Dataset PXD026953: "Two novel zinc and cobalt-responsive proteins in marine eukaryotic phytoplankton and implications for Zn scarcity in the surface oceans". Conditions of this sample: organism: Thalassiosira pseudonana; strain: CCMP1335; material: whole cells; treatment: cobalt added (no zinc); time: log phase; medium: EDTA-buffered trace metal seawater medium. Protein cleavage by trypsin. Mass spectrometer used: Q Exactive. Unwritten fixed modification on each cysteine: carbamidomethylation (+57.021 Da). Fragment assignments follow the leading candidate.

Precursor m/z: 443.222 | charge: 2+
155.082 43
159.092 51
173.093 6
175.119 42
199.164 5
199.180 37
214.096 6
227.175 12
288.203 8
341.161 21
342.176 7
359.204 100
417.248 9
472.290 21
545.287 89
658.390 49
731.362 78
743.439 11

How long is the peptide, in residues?
7 residues long.

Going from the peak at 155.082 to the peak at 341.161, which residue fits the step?
A difference of 186.079 is observed; it matches tryptophan (W), residue mass 186.079.

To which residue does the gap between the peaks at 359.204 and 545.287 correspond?
They sit 186.083 apart, and that matches tryptophan (W) (residue mass 186.079).

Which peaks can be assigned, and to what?
155.082  b2
159.092  Imm-W
175.119  y1
341.161  b3
342.176  y3-17
359.204  y3
545.287  y4
731.362  y5

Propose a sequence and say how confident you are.
1) GPWWPSR - confident, 98%

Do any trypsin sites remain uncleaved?
Zero missed sites.

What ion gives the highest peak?
The peak at m/z 359.204 is assigned to y3, which represents the last 3 residues (PSR), charge 1+.

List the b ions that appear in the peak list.
b2 and b3.